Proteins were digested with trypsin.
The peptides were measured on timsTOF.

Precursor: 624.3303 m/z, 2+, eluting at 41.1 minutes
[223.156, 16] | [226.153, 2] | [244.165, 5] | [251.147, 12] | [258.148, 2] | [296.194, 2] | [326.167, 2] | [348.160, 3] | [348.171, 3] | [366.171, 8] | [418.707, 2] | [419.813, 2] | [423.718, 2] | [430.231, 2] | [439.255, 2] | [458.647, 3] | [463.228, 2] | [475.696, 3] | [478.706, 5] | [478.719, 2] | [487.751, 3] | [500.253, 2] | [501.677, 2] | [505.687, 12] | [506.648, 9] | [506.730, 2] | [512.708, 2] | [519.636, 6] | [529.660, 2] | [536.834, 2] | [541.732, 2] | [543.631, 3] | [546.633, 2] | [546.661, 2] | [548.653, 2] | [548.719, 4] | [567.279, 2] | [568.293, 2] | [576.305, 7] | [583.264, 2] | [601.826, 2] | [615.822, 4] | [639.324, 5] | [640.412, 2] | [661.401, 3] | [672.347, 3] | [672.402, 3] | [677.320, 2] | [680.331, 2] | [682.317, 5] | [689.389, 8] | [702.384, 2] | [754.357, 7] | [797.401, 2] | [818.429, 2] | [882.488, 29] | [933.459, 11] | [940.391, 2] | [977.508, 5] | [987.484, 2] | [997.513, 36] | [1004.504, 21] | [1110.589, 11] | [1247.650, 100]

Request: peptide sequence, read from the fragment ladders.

Neutral precursor mass: 1246.646 Da, from m/z 624.3303 at charge 2+.

Series: y; read from: C-terminus; start: water plus a proton (19.018):
y2 244.165: +225.147 = possibly K + P
y? 430.231: +186.066 = possibly W, or A + D, or E + G
y? 672.347: +242.116 = possibly E + L/I, or N + Q
y? 882.488: +210.141 = possibly L/I + P
y? 997.513: +115.025 = D
y? 1110.589: +113.076 = L/I
Gap from the last y ion to MH+: 137.06 = H

Reading from the N-terminal end, the b series starts at a proton (1.007):
b2 251.147: +250.140 = possibly H + L/I
b3 366.171: +115.024 = D
b4 463.228: +97.057 = P
b5 576.305: +113.077 = L/I
b6 689.389: +113.084 = L/I
b7 818.429: +129.040 = E
b8 933.459: +115.030 = D
b9 1004.504: +71.045 = A
Gap between the last b ion and the whole peptide (MH+, less water): 225.14 = possibly K + P

Result: HLDPLLEDA{225.147}, incomplete where a mass is shown. I and L are not distinguished.

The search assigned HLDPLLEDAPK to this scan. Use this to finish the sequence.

- PK: calculated 225.148, observed 225.147
Its calculated mass is 1246.656 Da, and the precursor gives 1246.646.

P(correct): 0.99
Fragment annotation: 244.17 is y2+; 430.23 is y4+; 672.35 is y6+; 882.49 is y8+; 997.51 is y9+; 1110.59 is y10+; 251.15 is b2+; 366.17 is b3+; 463.23 is b4+; 576.31 is b5+; 689.39 is b6+; 818.43 is b7+; 933.46 is b8+; 1004.50 is b9+; 226.15 is y2-H2O+; 348.17 is b3-H2O+; 223.16 is a2+; 615.82 is precursor-NH3++; 1247.65 is precursor+; 326.17 is int(LDP); 568.29 is int(PLLED); 639.32 is int(PLLEDA)